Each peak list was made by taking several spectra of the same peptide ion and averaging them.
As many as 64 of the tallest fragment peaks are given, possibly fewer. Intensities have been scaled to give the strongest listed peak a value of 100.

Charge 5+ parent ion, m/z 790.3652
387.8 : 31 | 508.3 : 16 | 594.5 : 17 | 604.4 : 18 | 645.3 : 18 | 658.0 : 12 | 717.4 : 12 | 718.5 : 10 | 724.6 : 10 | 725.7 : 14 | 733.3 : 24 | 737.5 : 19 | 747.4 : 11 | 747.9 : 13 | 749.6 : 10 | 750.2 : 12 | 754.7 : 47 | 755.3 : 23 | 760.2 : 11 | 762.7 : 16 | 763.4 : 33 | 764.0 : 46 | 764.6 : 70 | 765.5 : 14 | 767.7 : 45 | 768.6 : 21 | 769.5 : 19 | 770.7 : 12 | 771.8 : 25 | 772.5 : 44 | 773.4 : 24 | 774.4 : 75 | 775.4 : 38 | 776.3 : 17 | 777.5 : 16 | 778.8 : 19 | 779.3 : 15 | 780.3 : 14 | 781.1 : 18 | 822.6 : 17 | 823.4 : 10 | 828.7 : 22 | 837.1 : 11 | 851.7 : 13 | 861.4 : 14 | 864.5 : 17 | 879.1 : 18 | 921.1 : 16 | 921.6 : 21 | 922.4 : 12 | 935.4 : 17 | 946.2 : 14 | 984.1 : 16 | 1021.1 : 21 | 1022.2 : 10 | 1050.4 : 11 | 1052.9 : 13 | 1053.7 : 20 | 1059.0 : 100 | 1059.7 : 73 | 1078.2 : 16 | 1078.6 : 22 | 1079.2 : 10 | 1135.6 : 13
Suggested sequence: DRVHHEPQLSDKVHNDAQNFDYDHDAFLGAEEAK (confidence 0.99)
Elemental formula: C170H247N51O59; Calculated monoisotopic mass: 3946.7895 Da; Matched intensity: 30%; Backbone bonds with an ion: 13 of 33; Source protein: Calumenin (Calu, O35783); Residues: 26-59; Organism: Rattus norvegicus
Fragment assignments:
- b6++, 387.8
- b4, 508.3
- y11++, 594.5
- y6, 604.4
- b5, 645.3
- b11++, 658.0
- y7, 717.4
- b6, 774.4
- b6 isotope, 775.4
- y8, 864.5
- y9, 935.4
- y18++, 1021.1
- y10, 1050.4
- y28+++, 1059.0
- y19++, 1078.6
- y20++, 1135.6

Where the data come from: Origin (species): Rattus norvegicus. Fragmentation technique: CID. The fragment scans are low resolution (about ±0.5 m/z).